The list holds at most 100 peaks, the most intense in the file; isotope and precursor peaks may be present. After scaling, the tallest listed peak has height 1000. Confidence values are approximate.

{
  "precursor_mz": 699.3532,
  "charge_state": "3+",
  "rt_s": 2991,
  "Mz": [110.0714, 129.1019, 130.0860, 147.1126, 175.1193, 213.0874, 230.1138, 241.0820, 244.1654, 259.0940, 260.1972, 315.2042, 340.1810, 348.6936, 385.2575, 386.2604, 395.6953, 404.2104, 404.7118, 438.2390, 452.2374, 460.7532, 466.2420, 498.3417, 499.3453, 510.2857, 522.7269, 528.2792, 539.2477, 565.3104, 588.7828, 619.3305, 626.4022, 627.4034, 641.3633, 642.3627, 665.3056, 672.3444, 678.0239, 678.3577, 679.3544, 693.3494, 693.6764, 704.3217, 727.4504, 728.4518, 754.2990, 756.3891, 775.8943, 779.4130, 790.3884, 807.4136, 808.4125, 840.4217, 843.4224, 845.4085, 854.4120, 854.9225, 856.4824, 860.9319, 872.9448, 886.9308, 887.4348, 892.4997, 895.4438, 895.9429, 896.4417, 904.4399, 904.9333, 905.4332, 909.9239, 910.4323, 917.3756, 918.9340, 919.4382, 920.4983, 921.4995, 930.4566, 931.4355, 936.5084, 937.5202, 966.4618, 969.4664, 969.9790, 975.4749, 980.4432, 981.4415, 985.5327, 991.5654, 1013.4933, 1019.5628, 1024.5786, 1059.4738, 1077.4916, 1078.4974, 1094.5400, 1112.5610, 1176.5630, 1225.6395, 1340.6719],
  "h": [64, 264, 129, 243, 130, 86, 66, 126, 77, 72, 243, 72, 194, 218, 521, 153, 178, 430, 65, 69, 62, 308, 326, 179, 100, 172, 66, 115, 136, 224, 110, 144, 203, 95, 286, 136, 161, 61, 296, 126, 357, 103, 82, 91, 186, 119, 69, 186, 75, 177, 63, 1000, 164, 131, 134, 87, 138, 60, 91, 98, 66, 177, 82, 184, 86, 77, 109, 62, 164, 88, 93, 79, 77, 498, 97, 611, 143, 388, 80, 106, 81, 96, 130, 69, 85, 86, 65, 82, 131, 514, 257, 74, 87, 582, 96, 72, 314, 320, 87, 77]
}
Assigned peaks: 147.1126 y(1); 260.1972 y(2); 619.3305 y(5); 756.3891 y(6); 843.4224 y(7); 930.4566 y(8); 1077.4916 y(9); 539.2477 y(9) 2+; 1176.5630 y(10); 588.7828 y(10) 2+; 466.2420 b(4); 565.3104 b(5); 679.3544 b(6); 340.1810 b(6) 2+; 807.4136 b(7); 404.2104 b(7) 2+; 920.4983 b(8); 460.7532 b(8) 2+; 1019.5628 b(9); 510.2857 b(9) 2+; 1340.6719 b(12); 854.4120 b(15) 2+; 918.9340 b(16) 2+; 975.4749 b(17) 2+; 129.1019 y(1)-H2O; 130.0860 y(1)-NH3; 1013.4933 y(9)-CH4SO; 1059.4738 y(9)-H2O; 1112.5610 y(10)-CH4SO; 1225.6395 y(11)-CH4SO; 790.3884 b(7)-NH3; 395.6953 b(7)-NH3 2+; 452.2374 b(8)-NH3 2+; 845.4085 b(15)-H2O 2+; 909.9239 b(16)-H2O 2+; 966.4618 b(17)-H2O 2+; 779.4130 a(7); 892.4997 a(8); 991.5654 a(9); 678.0239 p-CH4SO 3+; 693.3494 p-H2O 3+; 213.0874 internal PD; 241.0820 internal EE-H2O; 259.0940 internal EE; 110.0714 imm. H; 404.7118 b(7) 2+ 13C; 678.3577 p-CH4SO 3+ 13C; 808.4125 b(7) 13C; 910.4323 b(16)-H2O 2+ 13C; 919.4382 b(16) 2+ 13C; 921.4995 b(8) 13C; 1078.4974 y(9) 13C
Top hit: RPPDVNQLVM[+15.9949]SSHTEELK
Reliability: 99%
PTMs: oxidation on M10 | Calculated mass: 2095.0368 Da | Error: +0.5 ppm | Matched intensity: 67% | Bonds covered: 13 of 17 | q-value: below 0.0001 | Taxon: Toxoplasma gondii

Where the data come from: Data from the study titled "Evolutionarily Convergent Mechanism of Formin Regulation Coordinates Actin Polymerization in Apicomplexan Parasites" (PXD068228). The material is from Toxoplasma gondii ME49. Sample details: strain: ME49; extract: in-gel tryptic digest. The protease here was trypsin. Which instrument? Orbitrap Eclipse.